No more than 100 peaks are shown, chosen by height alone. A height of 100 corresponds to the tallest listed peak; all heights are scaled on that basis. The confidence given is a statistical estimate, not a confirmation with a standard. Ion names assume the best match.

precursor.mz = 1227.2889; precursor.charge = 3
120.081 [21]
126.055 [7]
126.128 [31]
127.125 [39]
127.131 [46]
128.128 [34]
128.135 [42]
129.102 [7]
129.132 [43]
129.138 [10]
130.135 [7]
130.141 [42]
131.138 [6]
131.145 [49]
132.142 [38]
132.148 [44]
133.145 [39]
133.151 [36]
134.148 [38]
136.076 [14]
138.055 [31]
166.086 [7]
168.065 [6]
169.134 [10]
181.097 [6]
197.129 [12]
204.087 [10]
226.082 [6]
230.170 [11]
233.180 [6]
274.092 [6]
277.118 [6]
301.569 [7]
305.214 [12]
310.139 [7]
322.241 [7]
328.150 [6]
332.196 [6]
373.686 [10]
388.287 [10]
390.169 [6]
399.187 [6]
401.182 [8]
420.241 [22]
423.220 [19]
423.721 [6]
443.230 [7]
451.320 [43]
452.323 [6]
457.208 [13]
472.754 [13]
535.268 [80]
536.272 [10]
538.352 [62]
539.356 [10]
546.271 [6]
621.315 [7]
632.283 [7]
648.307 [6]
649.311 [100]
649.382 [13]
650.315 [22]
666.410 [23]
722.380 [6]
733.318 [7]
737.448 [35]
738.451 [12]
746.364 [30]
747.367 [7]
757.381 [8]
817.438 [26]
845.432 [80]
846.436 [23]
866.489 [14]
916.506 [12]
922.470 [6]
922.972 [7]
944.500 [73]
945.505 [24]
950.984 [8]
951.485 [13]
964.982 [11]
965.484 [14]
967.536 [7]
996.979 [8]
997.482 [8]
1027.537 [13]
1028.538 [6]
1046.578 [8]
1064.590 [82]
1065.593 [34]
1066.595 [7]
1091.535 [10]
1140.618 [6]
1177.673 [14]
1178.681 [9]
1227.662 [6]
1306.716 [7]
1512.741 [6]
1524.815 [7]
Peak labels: {"451.320": "y1 +K(+304.21)", "538.352": "y2 +S", "666.410": "y3 +Q", "737.448": "y4 +A", "866.489": "y5 +E", "967.536": "y6 +T", "1064.590": "y7 +P", "1177.673": "y8 +L", "1306.716": "y9 +E", "1524.815": "y11 +AF", "420.241": "b1 +(+304.21)-D", "535.268": "b2 +D", "649.311": "b3 +N", "746.364": "b4 +P", "845.432": "b5 +V", "944.500": "b6 +V", "1091.535": "b7 +M(+15.99)", "649.382": "y3-NH3", "1046.578": "y7-H2O", "632.283": "b3-NH3", "1027.537": "b7-CH4SO", "1140.618": "b8-CH4SO", "1512.741": "b11-CH4SO", "621.315": "a3", "817.438": "a5", "916.506": "a6", "169.134": "PV-CO internal", "197.129": "PV internal", "277.118": "FE internal", "310.139": "PTE-H2O internal", "328.150": "PTE internal", "390.169": "M(+15.99)LE internal", "399.187": "PTEA internal", "443.230": "PVVM(+15.99) internal", "120.081": "immonium F", "136.076": "immonium Y", "305.214": "tag ion", "126.128": "reporter", "127.125": "reporter", "127.131": "reporter", "128.128": "reporter", "128.135": "reporter", "129.132": "reporter", "129.138": "reporter", "130.135": "reporter", "130.141": "reporter", "131.138": "reporter", "131.145": "reporter", "132.142": "reporter", "132.148": "reporter", "133.145": "reporter", "133.151": "reporter", "134.148": "reporter", "452.323": "y1 iso1", "536.272": "b2 iso1", "539.356": "y2 iso1", "650.315": "b3 iso1", "738.451": "y4 iso1", "747.367": "b4 iso1", "846.436": "b5 iso1", "945.505": "b6 iso1", "1028.538": "b7-CH4SO iso1", "1065.593": "y7 iso1", "1066.595": "y7 iso2", "1178.681": "y8 iso1"}
ID: (+304.21)-DDNPVVM(+15.99)LENELM(+15.99)YGVAFELPTEAQSK(+304.21) - very high
Chemical formula: C149[13C]14H257N33[15N]4O54S2; Calculated monoisotopic mass: 3678.8294 Da; Mass error: +4.2 ppm; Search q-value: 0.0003; Protein: Pyruvate dehydrogenase E1 component subunit beta, mitochondrial (Pdhb, P49432); Taxon: Rattus norvegicus; Precursor neutral mass: 3678.845 Da

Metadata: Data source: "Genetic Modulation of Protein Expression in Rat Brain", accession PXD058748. Sampled organism(s): Rattus norvegicus. Experimental condition: material: whole brain. For digestion, trypsin was used. Tandem mass spectra were obtained on Orbitrap Fusion by means of HCD fragmentation.